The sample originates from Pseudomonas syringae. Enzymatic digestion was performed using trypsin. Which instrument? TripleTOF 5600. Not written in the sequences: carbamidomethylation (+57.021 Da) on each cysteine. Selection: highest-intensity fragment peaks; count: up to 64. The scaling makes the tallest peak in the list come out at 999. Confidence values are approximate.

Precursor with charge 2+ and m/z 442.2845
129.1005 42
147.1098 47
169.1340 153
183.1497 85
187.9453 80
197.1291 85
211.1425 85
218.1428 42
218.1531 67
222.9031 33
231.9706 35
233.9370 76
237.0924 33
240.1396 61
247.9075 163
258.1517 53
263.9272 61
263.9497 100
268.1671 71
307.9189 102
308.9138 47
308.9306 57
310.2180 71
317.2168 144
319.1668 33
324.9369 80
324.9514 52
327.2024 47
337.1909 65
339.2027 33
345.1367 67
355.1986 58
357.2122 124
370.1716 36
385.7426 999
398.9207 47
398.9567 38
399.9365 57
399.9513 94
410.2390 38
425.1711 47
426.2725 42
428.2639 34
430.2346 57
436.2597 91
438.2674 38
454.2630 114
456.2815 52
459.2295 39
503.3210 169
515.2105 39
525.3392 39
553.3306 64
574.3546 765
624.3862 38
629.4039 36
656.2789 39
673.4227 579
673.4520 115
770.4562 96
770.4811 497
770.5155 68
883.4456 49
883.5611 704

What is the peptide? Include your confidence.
{"IPVASVVAK": "confident, 99%"}

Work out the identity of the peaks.
169.1340: int(PV-CO), 183.1497: a2, 197.1291: int(PV), 211.1425: b2, 218.1531: y2, 268.1671: int(PVA), 310.2180: b3, 317.2168: y3, 355.1986: int(PVAS), 357.2122: int(VASV), 385.7426: y8^2, 454.2630: int(PVASV), 503.3210: y5, 574.3546: y6, 673.4227: y7, 770.4811: y8, 883.5611: parent

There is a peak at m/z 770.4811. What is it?
The peak at m/z 770.4811 comes from y8, that is, the last 8 residues (PVASVVAK), charge 1+.

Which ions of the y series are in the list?
y2, y3, y5, y6, y7 and y8.

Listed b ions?
b2 and b3.

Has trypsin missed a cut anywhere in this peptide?
No, none.